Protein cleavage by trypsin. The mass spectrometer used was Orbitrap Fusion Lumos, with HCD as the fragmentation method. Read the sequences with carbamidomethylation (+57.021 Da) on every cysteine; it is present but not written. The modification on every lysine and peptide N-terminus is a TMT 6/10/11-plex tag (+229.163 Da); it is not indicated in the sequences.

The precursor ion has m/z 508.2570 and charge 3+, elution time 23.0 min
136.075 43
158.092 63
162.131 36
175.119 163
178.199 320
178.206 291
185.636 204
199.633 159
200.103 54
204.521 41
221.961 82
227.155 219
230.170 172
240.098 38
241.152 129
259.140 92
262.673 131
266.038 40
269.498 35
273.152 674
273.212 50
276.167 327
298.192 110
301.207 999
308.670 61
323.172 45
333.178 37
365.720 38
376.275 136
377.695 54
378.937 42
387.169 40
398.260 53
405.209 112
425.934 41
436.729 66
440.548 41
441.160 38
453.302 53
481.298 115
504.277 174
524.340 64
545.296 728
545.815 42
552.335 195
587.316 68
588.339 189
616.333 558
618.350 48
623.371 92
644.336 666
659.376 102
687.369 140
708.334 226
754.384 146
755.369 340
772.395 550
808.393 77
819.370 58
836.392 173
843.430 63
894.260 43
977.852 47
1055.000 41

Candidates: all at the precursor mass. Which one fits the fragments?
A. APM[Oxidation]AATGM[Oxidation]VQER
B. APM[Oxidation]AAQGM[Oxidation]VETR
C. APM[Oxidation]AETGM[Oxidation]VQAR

B - APM[Oxidation]AAQGM[Oxidation]VETR. Tally of matched b and y ions: 7 for A, 11 for B and 5 for C.

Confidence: confident, 99%
Peak assignments:
158.092 → y1-NH3
175.119 → y1
230.170 → cleaved tag
259.140 → y2-NH3
273.212 → a1
276.167 → y2
301.207 → b1
387.169 → internal PM[Oxidation]AA
398.260 → b2
405.209 → y3
481.298 → b3-CH4SO
504.277 → y4
545.296 → b3
552.335 → b4-CH4SO
587.316 → y5-CH4SO
588.339 → a4
616.333 → b4
623.371 → b5-CH4SO
644.336 → y6-CH4SO
659.376 → a5
687.369 → b5
708.334 → y6
772.395 → y7-CH4SO
819.370 → y7-NH3
836.392 → y7
843.430 → y8-CH4SO